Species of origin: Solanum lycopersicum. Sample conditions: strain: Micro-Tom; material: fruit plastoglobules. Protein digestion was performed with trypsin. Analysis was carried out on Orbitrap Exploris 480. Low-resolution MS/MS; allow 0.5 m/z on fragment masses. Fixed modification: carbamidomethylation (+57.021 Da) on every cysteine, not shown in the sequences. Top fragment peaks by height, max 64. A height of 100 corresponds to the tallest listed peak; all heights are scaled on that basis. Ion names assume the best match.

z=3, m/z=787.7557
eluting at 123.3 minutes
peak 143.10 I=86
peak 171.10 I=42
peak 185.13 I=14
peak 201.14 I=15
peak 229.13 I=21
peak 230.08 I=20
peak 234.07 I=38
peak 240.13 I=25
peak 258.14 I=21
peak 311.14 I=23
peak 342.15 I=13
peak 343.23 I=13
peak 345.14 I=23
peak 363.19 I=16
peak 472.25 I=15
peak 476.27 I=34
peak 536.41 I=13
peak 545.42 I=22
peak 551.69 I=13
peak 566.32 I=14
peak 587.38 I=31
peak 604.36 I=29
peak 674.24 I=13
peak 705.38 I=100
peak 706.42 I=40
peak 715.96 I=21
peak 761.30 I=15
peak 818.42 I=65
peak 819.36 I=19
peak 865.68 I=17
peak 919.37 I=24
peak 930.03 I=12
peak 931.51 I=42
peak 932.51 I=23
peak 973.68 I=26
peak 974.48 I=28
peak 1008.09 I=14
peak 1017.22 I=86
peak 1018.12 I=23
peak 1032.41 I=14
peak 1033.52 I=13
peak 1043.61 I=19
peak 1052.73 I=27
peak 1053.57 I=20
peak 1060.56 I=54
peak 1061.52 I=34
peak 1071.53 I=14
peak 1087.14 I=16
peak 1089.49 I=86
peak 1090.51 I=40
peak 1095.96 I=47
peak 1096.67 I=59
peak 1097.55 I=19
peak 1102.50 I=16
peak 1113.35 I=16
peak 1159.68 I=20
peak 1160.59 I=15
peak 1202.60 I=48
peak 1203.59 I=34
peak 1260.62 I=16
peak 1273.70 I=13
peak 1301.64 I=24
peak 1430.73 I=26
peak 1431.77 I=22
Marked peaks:
- 143.10: a2
- 171.10: b2
- 234.07: y2
- 240.13: b3-H2O
- 258.14: b3
- 311.14: b4-H2O
- 345.14: y3-H2O
- 363.19: y3
- 476.27: y4
- 536.41: b11-H2O^2
- 545.42: b11^2
- 604.36: y5
- 705.38: y6
- 706.42: y6 isotope
- 715.96: b14^2
- 818.42: y7
- 819.36: y7 isotope
- 865.68: y15^2
- 930.03: y16^2
- 931.51: y8
- 973.68: y17^2
- 1008.09: y18-H2O^2
- 1017.22: y18^2
- 1043.61: y19-H2O^2 or y9-NH3
- 1052.73: y19^2
- 1060.56: y9
- 1061.52: y9 isotope
- 1071.53: b11-H2O
- 1087.14: y20-H2O^2
- 1089.49: b11
- 1090.51: b11 isotope
- 1095.96: y20^2
- 1159.68: y10
- 1160.59: y10 isotope
- 1202.60: b12
- 1203.59: b12 isotope
- 1301.64: b13
- 1430.73: b14
- 1431.77: b14 isotope
Proposed peptide: GLSASSETRAEIVELITQLESK (0.99)
Modifications: none
Chemical formula: C100H173N27O38
Bond coverage: 16 of 21
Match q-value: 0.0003
Order not fixed by the main ion series: G1-L2, T8-E11, S21-K22